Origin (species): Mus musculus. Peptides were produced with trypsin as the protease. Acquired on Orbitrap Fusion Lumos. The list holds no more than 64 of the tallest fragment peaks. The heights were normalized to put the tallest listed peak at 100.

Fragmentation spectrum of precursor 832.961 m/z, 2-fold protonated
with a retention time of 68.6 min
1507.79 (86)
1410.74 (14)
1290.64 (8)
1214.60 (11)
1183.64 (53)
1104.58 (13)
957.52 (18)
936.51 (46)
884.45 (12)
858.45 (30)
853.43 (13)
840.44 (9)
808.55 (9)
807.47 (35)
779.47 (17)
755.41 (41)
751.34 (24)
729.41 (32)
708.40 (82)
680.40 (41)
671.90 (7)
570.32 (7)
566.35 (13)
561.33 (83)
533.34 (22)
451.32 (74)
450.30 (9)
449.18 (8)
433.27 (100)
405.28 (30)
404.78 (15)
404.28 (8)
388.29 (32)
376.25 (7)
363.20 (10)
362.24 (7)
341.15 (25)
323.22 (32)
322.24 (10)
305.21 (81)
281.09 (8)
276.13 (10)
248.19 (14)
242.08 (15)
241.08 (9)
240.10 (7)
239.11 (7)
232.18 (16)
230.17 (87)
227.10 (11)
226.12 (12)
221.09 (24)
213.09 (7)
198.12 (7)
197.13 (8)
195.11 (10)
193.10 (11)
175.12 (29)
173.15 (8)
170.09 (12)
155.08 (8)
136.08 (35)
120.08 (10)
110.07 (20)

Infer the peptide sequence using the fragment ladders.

From precursor m/z 832.961 and charge 2+, the neutral mass comes to 1663.907 Da.

y series, read from the C-terminus, beginning at water plus a proton (19.018):
y1 451.32: +432.30 = K(+304.21)
y2 566.35: +115.03 = D
y3 729.41: +163.06 = Y
y4 858.45: +129.04 = E
y5 957.52: +99.07 = V
y6 1104.58: +147.06 = F
Subtracting the last y ion from MH+: 560.33 = maybe Q + Q, after taking off the terminal +304.21

b series | from N-terminus | start H+ (1.007):
b1 433.27: +432.26 = Q with the terminal +304.21
b2 561.33: +128.06 = Q
b3 708.40: +147.07 = F
b4 807.47: +99.07 = V
b5 936.51: +129.04 = E
b7 1214.60: +278.09 = tentatively D + Y, or F + M, or M + M(+15.99), order unknown
Going from the last b ion to the whole peptide (MH+ minus water): 432.30 = K(+304.21)

For the matched peptide, [TMTpro]-QQFVEYDK[TMTpro], the calculated mass is 1663.907 Da.

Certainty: 0.99
Peak identities: y1 451.32, y2 566.35, y3 729.41, y4 858.45, y5 957.52, y6 1104.58, b1 433.27, b2 561.33, b3 708.40, b4 807.47, b5 936.51, b7 1214.60, y4-H2O 840.44, a1 405.28, a2 533.34, a3 680.40, a4 779.47, int QF 276.13, immonium F 120.08, immonium Y 136.08, whole tag 305.21